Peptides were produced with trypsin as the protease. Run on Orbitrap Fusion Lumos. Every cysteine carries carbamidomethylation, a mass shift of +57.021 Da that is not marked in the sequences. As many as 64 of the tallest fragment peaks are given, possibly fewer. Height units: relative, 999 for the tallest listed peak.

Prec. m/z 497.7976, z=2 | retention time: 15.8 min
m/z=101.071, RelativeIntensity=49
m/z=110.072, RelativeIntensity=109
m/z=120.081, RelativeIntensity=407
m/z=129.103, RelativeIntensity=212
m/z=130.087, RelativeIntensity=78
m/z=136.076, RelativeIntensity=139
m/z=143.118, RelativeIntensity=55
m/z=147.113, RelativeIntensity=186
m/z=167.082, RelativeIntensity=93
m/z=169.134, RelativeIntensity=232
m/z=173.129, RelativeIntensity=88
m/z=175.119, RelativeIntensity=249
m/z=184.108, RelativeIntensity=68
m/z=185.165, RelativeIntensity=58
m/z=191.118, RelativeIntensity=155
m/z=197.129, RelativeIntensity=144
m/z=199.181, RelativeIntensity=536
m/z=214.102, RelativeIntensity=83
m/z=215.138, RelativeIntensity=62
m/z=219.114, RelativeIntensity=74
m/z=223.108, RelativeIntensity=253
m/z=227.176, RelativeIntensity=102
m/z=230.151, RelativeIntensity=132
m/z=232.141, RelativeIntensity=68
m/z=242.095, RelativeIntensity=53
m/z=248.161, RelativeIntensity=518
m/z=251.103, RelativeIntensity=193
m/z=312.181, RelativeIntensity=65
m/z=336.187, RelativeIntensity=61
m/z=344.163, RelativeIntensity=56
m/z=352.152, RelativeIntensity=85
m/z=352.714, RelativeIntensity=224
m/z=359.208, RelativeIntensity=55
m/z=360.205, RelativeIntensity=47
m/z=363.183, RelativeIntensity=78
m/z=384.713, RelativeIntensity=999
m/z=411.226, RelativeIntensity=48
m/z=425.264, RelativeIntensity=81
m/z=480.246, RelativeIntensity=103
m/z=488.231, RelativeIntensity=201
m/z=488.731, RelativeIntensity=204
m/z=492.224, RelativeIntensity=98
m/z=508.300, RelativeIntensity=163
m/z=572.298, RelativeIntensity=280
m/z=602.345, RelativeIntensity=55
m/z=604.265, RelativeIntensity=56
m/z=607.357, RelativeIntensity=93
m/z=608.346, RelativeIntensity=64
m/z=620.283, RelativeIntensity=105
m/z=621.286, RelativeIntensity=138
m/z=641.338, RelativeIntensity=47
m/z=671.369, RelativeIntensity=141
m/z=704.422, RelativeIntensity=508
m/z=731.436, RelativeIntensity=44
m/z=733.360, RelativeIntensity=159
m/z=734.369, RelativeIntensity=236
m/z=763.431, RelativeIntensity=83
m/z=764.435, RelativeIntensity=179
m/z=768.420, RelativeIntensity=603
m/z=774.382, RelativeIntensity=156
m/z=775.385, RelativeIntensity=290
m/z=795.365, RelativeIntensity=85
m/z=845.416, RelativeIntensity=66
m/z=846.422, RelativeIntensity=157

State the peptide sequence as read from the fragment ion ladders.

For precursor m/z 497.7976 and charge 2+: neutral mass 993.581 Da.

The y series goes from the C-terminus, and its starting value is water plus a proton (19.018):
y1 175.119: +156.101 = R
y2 312.181: +137.062 = H
y3 425.264: +113.083 = L/I
y4 572.298: +147.034 = M(+15.99)
y5 671.369: +99.071 = V
y6 768.420: +97.051 = P
Remainder from the last y ion to MH+: 226.17 = possibly L/I + L/I

These steps get as far as <gap 226.17>PVM(+15.99)LHR, leaving the gaps open. I and L are not distinguished.

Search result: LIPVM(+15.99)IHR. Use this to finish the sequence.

Gap 226.17 -> LI (226.168)
Its calculated mass is 993.579 Da, and the precursor gives 993.581.

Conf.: secure, 99%
Fragment matches: imm(H) 110.072 | y(1) 175.119 | a(2) 199.181 | b(2) 227.176 | y(2) 312.181 | y(5)++ 336.187 | internal PVM(+15.99) 344.163 | y(6)-CH4SO++ 352.714 | y(6)++ 384.713 | y(3) 425.264 | y(4)-CH4SO 508.300 | y(4) 572.298 | y(5) 671.369 | y(6)-CH4SO 704.422 | y(6) 768.420